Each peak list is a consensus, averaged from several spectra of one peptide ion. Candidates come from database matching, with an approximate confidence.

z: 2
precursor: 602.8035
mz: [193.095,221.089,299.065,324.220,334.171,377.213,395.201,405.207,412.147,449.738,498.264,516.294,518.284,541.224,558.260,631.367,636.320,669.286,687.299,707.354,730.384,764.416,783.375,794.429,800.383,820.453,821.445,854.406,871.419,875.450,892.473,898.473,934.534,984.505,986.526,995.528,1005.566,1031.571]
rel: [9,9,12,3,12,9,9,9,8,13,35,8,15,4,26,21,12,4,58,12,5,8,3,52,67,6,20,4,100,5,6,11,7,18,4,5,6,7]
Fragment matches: 193.095 = a2; 221.089 = b2; 334.171 = b3; 377.213 = a4; 395.201 = y3; 405.207 = b4; 518.284 = b5; 558.260 = y4; 669.286 = y5-H2O; 687.299 = y5; 800.383 = y6; 871.419 = y7; 984.505 = y8
Assignment: GYIALEYYGR 99%
Formula: C57H81N13O16
Monoisotopic mass: 1203.5924 Da
Matched intensity: 55%
Bonds covered: 6 of 9
Order taken from the database: G1-Y2, Y8-R10

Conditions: Sample from Zea mays. Fragmentation by CID.